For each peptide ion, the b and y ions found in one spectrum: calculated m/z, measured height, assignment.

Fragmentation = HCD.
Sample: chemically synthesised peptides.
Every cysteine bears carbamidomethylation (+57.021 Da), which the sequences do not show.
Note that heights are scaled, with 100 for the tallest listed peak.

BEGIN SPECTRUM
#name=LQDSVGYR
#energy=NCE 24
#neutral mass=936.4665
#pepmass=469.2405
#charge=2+
#m/z (Th)	RelativeIntensity	Ion
175.119	2	y1
242.150	33	b2
338.182	1	y2
357.177	6	b3
395.204	15	y3
412.698	10	y7^2+
444.209	1	b4
494.272	5	y4
581.304	16	y5
696.331	100	y6
824.390	12	y7
END SPECTRUM

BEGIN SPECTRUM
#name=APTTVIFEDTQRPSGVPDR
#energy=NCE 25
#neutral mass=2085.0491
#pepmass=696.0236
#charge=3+
#m/z (Th)	RelativeIntensity	Ion
169.097	7	b2
175.119	5	y1
270.145	6	b3
371.193	5	b4
442.241	2	y8^2+
470.261	10	b5
506.270	2	y9^2+
556.794	11	y10^2+
583.345	5	b6
614.307	7	y11^2+
678.829	17	y12^2+
680.349	4	b12^2+
727.373	4	y7
752.363	59	y13^2+
800.902	1	b15^2+
808.905	100	y14^2+
858.439	33	y15^2+
859.456	11	b8
908.963	32	y16^2+
956.476	2	b18^2+
959.487	41	y17^2+
1008.013	2	y18^2+
END SPECTRUM

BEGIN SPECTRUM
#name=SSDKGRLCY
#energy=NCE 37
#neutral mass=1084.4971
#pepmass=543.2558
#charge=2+
#m/z (Th)	RelativeIntensity	Ion
175.071	18	b2
182.081	40	y1
342.112	13	y2
398.710	31	y6^2+
452.719	5	b8^2+
455.196	4	y3
456.224	32	y7^2+
499.740	14	y8^2+
611.297	4	y4
631.316	4	b6
668.318	100	y5
796.413	46	y6
911.440	45	y7
998.472	3	y8
END SPECTRUM

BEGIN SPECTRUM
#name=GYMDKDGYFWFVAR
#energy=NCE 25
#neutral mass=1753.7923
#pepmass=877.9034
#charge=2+
#m/z (Th)	RelativeIntensity	Ion
175.119	18	y1
221.092	28	b2
246.156	23	y2
345.224	17	y3
352.133	11	b3
467.159	24	b4
492.293	28	y4
595.254	11	b5
644.827	60	y10^2+
678.372	36	y5
702.341	48	y11^2+
710.281	53	b6
767.303	11	b7
767.861	80	y12^2+
825.441	50	y6
849.393	12	y13^2+
930.366	25	b8
988.504	19	y7
1045.525	76	y8
1077.435	13	b9
1160.552	100	y9
1263.514	10	b10
1288.647	19	y10
1403.674	19	y11
1410.582	6	b11
1509.651	6	b12
1534.715	5	y12
1580.688	5	b13
END SPECTRUM

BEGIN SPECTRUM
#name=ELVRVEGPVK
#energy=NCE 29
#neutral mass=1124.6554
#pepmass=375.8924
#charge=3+
#m/z (Th)	RelativeIntensity	Ion
147.113	68	y1
172.121	9	y3^2+
200.631	4	y4^2+
243.134	1	b2
246.181	10	y2
343.234	18	y3
392.737	100	y7^2+
400.255	82	y4
442.272	72	y8^2+
498.814	8	y9^2+
529.298	18	y5
628.366	12	y6
783.436	1	b7
END SPECTRUM